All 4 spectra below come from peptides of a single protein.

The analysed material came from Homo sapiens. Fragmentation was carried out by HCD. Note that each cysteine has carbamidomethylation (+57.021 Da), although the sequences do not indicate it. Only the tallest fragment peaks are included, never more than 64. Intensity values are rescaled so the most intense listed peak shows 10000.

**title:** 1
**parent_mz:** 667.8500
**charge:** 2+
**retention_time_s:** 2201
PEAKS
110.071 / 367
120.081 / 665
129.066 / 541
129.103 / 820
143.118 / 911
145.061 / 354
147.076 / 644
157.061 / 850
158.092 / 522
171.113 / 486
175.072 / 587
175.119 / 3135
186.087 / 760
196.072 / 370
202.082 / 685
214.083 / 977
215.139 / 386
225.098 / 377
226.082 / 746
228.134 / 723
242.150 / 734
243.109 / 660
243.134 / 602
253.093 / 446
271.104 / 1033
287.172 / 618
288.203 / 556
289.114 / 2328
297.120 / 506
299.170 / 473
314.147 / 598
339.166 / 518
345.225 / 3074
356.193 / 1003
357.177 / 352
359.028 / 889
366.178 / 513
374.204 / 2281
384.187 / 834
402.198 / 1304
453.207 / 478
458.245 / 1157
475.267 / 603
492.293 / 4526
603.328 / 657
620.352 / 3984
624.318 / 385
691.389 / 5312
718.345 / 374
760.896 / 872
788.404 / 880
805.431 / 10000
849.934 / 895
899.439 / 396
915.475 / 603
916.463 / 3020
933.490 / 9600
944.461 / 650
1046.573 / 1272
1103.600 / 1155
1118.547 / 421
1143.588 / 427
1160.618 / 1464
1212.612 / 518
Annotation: {"y1 +R": 175.119, "y2 +I": 288.203, "y3 +G": 345.225, "y4 +F": 492.293, "y5 +Q": 620.352, "y6 +A": 691.389, "y7 +N": 805.431, "y8 +Q": 933.490, "y9 +L": 1046.573, "y10 +G": 1103.600, "y11 +G": 1160.618, "b2 +SS": 175.072, "b4 +GG": 289.114, "b5 +L": 402.198, "y1-NH3": 158.092, "y4-NH3": 475.267, "y5-NH3": 603.328, "y7-NH3": 788.404, "y8-NH3": 916.463, "y11-NH3": 1143.588, "b2-H2O": 157.061, "b3-H2O": 214.083, "b4-H2O": 271.104, "b5-H2O": 384.187, "a2": 147.076, "a5": 374.204, "int GL-CO": 143.118, "int SG": 145.061, "int GL": 171.113, "int NA": 186.087, "int SGG": 202.082, "int GGL": 228.134, "int LQ": 242.150, "int QN": 243.109, "int GLQ": 299.170, "int QNA": 314.147, "int LQN": 356.193, "Imm-F": 120.081}
Top hit: SSGGLQNAQFGIR (0.90)

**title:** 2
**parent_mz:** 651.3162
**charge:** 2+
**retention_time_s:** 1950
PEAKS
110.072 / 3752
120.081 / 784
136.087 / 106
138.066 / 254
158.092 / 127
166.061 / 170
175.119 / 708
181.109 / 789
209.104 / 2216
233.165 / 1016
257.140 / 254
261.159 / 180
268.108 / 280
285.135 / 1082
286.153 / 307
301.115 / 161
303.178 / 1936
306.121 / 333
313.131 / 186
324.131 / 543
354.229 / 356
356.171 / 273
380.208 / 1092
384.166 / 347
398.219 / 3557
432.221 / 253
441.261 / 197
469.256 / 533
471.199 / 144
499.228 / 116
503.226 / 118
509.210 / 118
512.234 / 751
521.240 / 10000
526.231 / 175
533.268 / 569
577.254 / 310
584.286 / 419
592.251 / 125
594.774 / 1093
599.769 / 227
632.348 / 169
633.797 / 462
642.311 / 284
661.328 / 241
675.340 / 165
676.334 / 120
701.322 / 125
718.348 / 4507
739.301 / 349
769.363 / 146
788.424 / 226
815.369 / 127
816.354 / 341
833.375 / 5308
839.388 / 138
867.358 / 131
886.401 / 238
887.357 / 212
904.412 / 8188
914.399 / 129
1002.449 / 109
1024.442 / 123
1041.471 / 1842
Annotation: {"y1 +R": 175.119, "y2 +Q": 303.178, "y3 +E": 432.221, "y4 +T": 533.268, "y5 +Q": 661.328, "y6 +G": 718.348, "y7 +D": 833.375, "y8 +A": 904.412, "y9 +H": 1041.471, "y9²⁺": 521.240, "y10²⁺ +F": 594.774, "b2 +LF": 261.159, "b3 +H": 398.219, "b4 +A": 469.256, "b5 +D": 584.286, "b7 +GQ": 769.363, "y1-NH3": 158.092, "y2-NH3": 286.153, "y6-NH3": 701.322, "y7-H2O": 815.369, "y7-NH3": 816.354, "y8-H2O": 886.401, "y9-NH3": 1024.442, "y9-H2O²⁺": 512.234, "b3-H2O": 380.208, "a2": 233.165, "a4": 441.261, "prec-H2O²⁺": 642.311, "int HA-CO": 181.109, "int HA": 209.104, "int FH-CO": 257.140, "int FH": 285.135, "int DGQ": 301.115, "int HAD": 324.131, "int FHA": 356.171, "int FHAD": 471.199, "Imm-H": 110.072, "Imm-F": 120.081}
Top hit: LFHADGQTEQR (0.99)

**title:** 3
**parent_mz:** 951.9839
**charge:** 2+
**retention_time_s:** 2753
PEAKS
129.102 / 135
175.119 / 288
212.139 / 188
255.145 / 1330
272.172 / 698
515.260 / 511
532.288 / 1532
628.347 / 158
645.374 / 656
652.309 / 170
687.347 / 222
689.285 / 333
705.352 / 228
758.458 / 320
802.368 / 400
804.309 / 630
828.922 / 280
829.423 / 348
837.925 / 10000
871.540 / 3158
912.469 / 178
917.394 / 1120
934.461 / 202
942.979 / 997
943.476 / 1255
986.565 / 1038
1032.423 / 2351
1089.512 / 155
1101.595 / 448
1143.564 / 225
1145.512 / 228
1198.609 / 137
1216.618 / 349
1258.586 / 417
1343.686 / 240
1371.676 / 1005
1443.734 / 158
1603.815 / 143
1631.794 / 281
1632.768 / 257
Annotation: {"y1 +R": 175.119, "y2 +P": 272.172, "y4 +PY": 532.288, "y5 +L": 645.374, "y6 +L": 758.458, "y7 +L": 871.540, "y8 +D": 986.565, "y9 +D": 1101.595, "y10 +D": 1216.618, "y15²⁺": 837.925, "b7": 687.347, "b8 +D": 802.368, "b9 +D": 917.394, "b10 +D": 1032.423, "b11 +L": 1145.512, "b12 +L": 1258.586, "b13 +L": 1371.676, "b15 +PY": 1631.794, "y2-NH3": 255.145, "y4-NH3": 515.260, "y5-NH3": 628.347, "y10-H2O": 1198.609, "y15-H2O²⁺": 828.922, "a13": 1343.686, "prec-H2O²⁺": 942.979, "prec-NH3²⁺": 943.476, "y15-H2O²⁺ M+1": 829.423}
Top hit: LDSGASRDDDLLLPYPR (0.99)

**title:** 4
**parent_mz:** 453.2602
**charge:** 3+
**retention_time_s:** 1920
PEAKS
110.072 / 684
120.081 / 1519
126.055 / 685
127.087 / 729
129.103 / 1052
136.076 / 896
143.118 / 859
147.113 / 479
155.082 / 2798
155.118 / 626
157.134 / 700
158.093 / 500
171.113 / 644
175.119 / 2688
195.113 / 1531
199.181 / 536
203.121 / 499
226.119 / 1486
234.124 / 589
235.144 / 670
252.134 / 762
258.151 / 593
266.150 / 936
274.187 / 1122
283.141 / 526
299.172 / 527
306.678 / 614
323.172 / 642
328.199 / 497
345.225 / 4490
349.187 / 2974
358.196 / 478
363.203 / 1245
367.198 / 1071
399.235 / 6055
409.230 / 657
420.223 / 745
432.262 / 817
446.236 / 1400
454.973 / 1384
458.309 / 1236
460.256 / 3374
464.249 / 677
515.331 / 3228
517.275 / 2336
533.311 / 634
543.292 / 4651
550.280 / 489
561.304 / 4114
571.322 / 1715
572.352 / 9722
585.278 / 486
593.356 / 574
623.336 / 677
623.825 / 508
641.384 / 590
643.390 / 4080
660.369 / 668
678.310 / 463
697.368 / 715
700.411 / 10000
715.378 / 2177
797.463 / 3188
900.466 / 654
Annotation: {"y1 +R": 175.119, "y2 +V": 274.187, "y3 +A": 345.225, "y4 +L": 458.309, "y5 +G": 515.331, "y6 +G": 572.352, "y7 +A": 643.390, "y8 +G": 700.411, "y9 +P": 797.463, "y9²⁺": 399.235, "b2 +PP": 195.113, "b5 +PPA": 460.256, "b6 +T": 561.304, "b8 +PG": 715.378, "b11 +AGG": 900.466, "y1-NH3": 158.093, "y3-NH3": 328.199, "b6-H2O": 543.292, "b8-H2O": 697.368, "a5": 432.262, "a6": 533.311, "int PG-CO": 127.087, "int GL-CO": 143.118, "int PG": 155.082, "int GL": 171.113, "int PGA": 226.119, "int PPA": 266.150, "int PGAG": 283.141, "int AGGL": 299.172, "int PPPA": 363.203, "int PPAT": 367.198, "int PPPAT": 464.249}
Top hit: PPPPATPGAGGLAVR (0.99)

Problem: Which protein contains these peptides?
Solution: N-acetylglucosamine-1-phosphodiester alpha-N-acetylglucosaminidase (NAGPA, Q9UK23).

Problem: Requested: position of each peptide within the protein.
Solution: LDSGASRDDDLLLPYPR (26-42), PPPPATPGAGGLAVR (65-79), SSGGLQNAQFGIR (161-173), LFHADGQTEQR (253-263).

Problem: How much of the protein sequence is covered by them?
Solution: Residue count: 56 covered of 515 total (11%).